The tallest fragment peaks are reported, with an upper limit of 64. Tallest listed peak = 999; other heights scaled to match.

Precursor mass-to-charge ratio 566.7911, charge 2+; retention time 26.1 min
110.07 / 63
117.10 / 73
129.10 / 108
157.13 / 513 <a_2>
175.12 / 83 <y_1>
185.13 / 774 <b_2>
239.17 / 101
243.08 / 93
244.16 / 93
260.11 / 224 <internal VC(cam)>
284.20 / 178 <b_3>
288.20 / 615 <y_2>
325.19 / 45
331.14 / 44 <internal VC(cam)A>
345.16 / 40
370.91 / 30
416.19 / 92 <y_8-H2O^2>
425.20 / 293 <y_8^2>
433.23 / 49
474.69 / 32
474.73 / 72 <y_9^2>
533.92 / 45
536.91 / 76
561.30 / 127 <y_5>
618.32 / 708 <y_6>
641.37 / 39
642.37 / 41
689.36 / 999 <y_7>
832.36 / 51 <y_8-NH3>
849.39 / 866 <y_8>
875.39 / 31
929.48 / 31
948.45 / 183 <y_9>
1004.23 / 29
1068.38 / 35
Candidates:
#1 ALVC(cam)AGGTDLR: 99%
Modifications: carbamidomethylation on C4
Monoisotopic mass: 1131.5706 Da
Precursor mass error: -2.6 ppm
Bonds covered: 7 of 10
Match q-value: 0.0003
Observed mass: 1131.568 Da

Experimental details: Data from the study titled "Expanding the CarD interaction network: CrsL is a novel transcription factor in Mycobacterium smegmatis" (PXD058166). Sample source (organism): Mycolicibacterium smegmatis. Recorded for this sample: material: cells; genotype: ApeB-FLAG; treatment: anhydrotetracycline induction; dose: 10 ng/mL anhydrotetracycline; time: stationary phase (24 h); medium: Middlebrook 7H9 with 0.2% glycerol and 0.05% Tween 80; extract: anti-FLAG immunoprecipitation eluate. Proteins were cut into peptides with trypsin. The mass spectrometer used was Orbitrap Fusion Lumos, with HCD as the fragmentation method.